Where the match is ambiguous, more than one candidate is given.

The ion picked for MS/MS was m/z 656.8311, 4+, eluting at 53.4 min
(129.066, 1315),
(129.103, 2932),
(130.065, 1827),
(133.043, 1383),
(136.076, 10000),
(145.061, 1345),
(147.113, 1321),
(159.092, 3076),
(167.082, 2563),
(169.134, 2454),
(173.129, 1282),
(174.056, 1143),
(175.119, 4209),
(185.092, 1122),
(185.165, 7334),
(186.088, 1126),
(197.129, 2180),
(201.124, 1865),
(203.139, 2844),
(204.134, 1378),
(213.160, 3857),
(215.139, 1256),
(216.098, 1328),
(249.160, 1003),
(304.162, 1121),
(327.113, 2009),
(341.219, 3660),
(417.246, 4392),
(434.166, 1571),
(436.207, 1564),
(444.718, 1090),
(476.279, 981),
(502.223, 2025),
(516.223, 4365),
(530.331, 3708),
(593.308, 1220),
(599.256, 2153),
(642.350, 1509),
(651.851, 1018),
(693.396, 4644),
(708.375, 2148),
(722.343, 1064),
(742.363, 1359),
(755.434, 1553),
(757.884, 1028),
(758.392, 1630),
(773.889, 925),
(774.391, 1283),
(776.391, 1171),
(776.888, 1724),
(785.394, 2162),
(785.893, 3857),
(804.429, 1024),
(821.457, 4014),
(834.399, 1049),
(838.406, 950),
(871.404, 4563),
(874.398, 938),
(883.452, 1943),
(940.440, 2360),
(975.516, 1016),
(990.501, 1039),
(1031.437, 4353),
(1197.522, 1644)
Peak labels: 175.119 [y1], 304.162 [y2], 417.246 [y3], 530.331 [y4], 693.396 [y5], 821.457 [y6], 773.889 [y13²⁺], 213.160 [b2], 838.406 [b16²⁺], 804.429 [y6-NH3], 185.165 [a2], 216.098 [internal SGA], 434.166 [internal SGAW(diox)], 136.076 [imm(Y)], 159.092 [imm(W)], 774.391 [y13²⁺ isotope]
Sequences that fit:
1) VLSGAW(diox)VGFEHAGFQGQQYILER [unlikely, 35%]

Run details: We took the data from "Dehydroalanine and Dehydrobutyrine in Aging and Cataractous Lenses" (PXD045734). The sample was sourced from Homo sapiens. Lens regions homogenized and split into water-soluble, urea-soluble and urea-insoluble fractions; reduced, alkylated, trypsin-digested, STAGE-tip cleaned; nanoLC C18 90-min gradient, Q Exactive Plus, data-dependent HCD MS/MS. Conditions of this sample: material: lens fiber cells; extract: urea-insoluble fraction; lens region: inner nucleus. The proteins were cleaved with trypsin. Precursor fragmentation: HCD.